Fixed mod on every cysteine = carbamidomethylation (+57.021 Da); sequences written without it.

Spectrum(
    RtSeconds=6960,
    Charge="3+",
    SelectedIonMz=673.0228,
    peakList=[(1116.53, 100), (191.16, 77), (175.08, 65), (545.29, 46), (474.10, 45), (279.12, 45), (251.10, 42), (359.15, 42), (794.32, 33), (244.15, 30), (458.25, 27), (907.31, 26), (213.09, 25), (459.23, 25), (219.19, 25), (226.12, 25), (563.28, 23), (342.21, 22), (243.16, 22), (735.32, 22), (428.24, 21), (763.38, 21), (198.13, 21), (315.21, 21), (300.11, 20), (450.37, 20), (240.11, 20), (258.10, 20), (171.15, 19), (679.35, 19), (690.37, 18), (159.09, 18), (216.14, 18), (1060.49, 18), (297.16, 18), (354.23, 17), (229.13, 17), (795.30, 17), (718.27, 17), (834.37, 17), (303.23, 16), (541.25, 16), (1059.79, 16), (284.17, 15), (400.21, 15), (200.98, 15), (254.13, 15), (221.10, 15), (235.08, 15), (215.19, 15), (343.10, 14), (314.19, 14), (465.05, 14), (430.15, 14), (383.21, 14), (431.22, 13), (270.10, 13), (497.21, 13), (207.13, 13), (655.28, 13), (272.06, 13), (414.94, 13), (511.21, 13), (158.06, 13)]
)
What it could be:
1. AFYDYLKGPQAAEIFKR (99%)
PTMs: none
Mass error: -0.2 ppm
Matched intensity: 31%
Cleavages seen: 10 of 16
Precursor neutral mass: 2016.047 Da
Order not shown by the fragments: A1-F2, Y3-D4, L6-K7, G8-Q10, A12-E13
Peak annotations:
158.06 y1-NH3
175.08 y1
191.16 a2
219.19 b2
303.23 y2
450.37 y3
497.21 b4
545.29 y4-H2O
563.28 y4
679.35 y12++
763.38 y6
834.37 y7
1116.53 y10

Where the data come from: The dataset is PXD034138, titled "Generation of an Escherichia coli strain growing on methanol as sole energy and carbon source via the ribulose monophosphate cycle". Organism of origin: Escherichia coli. Sample conditions: material: cells. The proteins had been digested by trypsin. For these measurements the instrument was Orbitrap Fusion Lumos. Fragment tolerance: 0.5 m/z.